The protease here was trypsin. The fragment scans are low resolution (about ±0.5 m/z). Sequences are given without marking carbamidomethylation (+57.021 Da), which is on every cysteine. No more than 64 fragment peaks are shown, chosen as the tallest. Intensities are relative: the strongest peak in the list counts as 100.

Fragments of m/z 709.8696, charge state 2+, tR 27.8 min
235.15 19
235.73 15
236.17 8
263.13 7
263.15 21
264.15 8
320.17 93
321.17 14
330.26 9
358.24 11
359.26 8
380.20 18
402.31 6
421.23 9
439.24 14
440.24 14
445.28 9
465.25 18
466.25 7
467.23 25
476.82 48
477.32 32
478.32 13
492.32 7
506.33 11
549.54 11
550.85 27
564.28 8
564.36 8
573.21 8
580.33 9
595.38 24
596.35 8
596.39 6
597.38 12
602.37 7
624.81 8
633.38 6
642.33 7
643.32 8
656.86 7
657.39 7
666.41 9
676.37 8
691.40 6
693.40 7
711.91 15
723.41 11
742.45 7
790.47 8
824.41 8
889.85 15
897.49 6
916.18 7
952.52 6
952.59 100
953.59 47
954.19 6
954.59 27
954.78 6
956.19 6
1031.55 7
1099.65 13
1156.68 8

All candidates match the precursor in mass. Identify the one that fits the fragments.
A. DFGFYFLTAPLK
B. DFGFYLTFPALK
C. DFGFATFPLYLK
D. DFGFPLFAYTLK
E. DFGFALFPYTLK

The answer is DFGFPLFAYTLK, option D. b and y ions that find a matching peak: 8 for A, 8 for B, 8 for C, 11 for D and 7 for E.

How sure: high
Peak annotations:
a2 235.15
b2 263.15
b3 320.17
a4 439.24
b4 467.23
y8++ 476.82
y4-H2O 506.33
b5 564.36
y5 595.38
y5 isotope 596.35
y6 742.45
b7 824.41
y8 952.59
y8 isotope 953.59
y9 1099.65
y10 1156.68